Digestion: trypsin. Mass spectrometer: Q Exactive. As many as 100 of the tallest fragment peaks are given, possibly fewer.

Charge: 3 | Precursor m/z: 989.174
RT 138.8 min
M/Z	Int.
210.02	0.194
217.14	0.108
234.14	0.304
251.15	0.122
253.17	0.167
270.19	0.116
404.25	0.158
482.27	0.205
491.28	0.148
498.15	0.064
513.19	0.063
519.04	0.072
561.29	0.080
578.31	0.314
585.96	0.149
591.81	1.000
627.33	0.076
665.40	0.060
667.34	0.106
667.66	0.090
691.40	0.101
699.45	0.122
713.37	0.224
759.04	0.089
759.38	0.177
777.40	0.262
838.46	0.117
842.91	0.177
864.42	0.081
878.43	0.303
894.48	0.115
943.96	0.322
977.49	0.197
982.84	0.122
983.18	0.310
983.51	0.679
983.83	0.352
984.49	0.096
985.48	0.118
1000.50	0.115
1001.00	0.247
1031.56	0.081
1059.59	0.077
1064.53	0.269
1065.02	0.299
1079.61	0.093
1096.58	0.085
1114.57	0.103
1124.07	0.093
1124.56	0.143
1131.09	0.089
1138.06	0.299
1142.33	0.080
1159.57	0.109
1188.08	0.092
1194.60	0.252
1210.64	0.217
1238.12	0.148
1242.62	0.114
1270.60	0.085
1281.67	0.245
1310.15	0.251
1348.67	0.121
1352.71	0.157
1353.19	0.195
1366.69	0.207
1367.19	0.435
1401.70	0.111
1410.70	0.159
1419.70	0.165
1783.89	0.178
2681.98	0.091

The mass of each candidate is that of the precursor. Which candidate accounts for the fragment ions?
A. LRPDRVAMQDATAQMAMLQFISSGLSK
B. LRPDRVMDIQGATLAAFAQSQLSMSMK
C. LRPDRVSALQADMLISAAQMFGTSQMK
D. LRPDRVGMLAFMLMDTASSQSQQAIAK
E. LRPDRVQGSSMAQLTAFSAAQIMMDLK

Selected: A, LRPDRVAMQDATAQMAMLQFISSGLSK.

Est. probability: 99%
Marked peaks:
y2+ 234.14
b2-NH3+ 253.17
b2+ 270.19
y4+ 404.25
b4+ 482.27
y5+ 491.28
y6-NH3+ 561.29
y6+ 578.31
b10++ 591.81
b11++ 627.33
y7+ 691.40
b13++ 713.37
b14++ 777.40
y8+ 838.46
b15++ 842.91
b16++ 878.43
b17++ 943.96
precursor-H2O+++ 983.18
precursor-NH3+++ 983.51
b18++ 1000.50
b18++ iso1 1001.00
b19++ 1064.53
y10+ 1079.61
b20++ 1138.06
b21++ 1194.60
y11+ 1210.64
b22++ 1238.12
y23++ 1242.62
b24++ 1310.15
y25++ 1348.67
b25++ 1366.69
b25++ iso1 1367.19
b26-NH3++ 1401.70
y17+ 1783.89